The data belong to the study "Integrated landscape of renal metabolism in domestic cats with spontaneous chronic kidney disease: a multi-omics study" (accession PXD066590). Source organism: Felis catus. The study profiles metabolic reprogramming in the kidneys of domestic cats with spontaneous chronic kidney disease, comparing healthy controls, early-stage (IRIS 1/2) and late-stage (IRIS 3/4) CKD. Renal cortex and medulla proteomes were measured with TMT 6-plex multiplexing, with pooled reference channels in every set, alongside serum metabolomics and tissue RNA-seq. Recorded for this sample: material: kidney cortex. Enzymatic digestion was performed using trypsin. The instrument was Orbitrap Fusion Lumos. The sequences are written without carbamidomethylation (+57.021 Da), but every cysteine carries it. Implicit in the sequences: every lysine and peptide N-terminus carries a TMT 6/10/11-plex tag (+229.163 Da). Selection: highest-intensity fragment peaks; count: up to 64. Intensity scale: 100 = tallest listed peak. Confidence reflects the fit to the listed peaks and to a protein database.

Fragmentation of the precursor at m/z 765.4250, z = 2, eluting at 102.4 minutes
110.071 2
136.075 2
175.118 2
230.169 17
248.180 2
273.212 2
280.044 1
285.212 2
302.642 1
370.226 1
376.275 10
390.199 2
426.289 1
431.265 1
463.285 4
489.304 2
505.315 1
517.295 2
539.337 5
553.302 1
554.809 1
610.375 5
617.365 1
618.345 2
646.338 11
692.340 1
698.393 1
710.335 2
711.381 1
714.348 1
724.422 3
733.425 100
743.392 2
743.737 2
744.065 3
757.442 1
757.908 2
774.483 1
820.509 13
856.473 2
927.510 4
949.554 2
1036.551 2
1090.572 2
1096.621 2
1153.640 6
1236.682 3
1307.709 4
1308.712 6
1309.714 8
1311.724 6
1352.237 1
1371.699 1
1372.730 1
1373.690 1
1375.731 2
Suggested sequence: M[+15.9949]GFEPLAYK, 99%
PTMs: oxidation on M1; Calculated monoisotopic mass: 1528.8365 Da; Precursor mass error: -0.7 ppm; Backbone bonds with an ion: 7 of 8; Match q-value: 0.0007; Order taken from the database: P5-L6
Fragment ions:
  376.275 y1
  539.337 y2
  610.375 y3
  820.509 y5
  949.554 y6
  1096.621 y7
  1153.640 y8
  710.335 b4
  370.226 b2-CH4SO
  517.295 b3-CH4SO
  646.338 b4-CH4SO
  743.392 b5-CH4SO
  856.473 b6-CH4SO
  927.510 b7-CH4SO
  1090.572 b8-CH4SO
  553.302 a3
  733.425 prec-CH4SO²⁺
  136.075 Y immonium
  230.169 cleaved tag